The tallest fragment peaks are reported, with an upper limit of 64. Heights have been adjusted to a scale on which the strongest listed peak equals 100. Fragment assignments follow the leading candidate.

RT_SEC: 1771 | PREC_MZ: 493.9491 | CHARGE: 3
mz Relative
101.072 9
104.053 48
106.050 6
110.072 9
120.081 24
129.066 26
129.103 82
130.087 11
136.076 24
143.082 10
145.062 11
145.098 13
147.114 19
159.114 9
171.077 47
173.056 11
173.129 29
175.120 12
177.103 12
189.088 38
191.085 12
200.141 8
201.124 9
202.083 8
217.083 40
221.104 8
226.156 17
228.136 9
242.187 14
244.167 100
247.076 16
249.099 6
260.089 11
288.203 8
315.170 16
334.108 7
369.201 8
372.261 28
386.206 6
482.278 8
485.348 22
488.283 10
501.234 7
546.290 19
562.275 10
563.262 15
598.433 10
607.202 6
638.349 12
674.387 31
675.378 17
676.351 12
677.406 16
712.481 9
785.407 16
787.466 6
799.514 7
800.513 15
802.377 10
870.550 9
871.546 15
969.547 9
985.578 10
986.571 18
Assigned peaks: y5 at 674.387; y4 at 546.290; b5-NH3 at 563.262; y1 at 175.120; b6-NH3 at 676.351; b5-H2O at 562.275; immonium H at 110.072; a1 at 101.072; y2 at 288.203; y6 at 787.466; b2-NH3 at 249.099
Candidates, best first: {"QHSINLIKEELR": "90%"}
Modifications: none
Molecular formula: C64H110N20O20
Theoretical neutral mass: 1478.8205 Da
Precursor mass error: +3.3 ppm
Explained intensity: 12%
Cleavages seen: 5 of 11
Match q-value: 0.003
Observed mass: 1478.825 Da

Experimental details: Derived from Saccharomyces cerevisiae. The study screens AMPylated (and phosphorylated) proteins in yeast mitochondria from wild-type cells and cells lacking the SelO-family AMPylase Fmp40. Percoll-purified mitochondria from both strains were analysed label-free, alongside Trx3-myc pull-downs from both backgrounds. A role for Atp16 serine 29 modification in ATP synthase coupling was then tested with point mutants. Sample conditions: material: mitochondria; genotype: wild type; method: Orbitrap Exploris 480, DDA positive mode. Peptides were generated by digestion with trypsin. The method of fragmentation was HCD.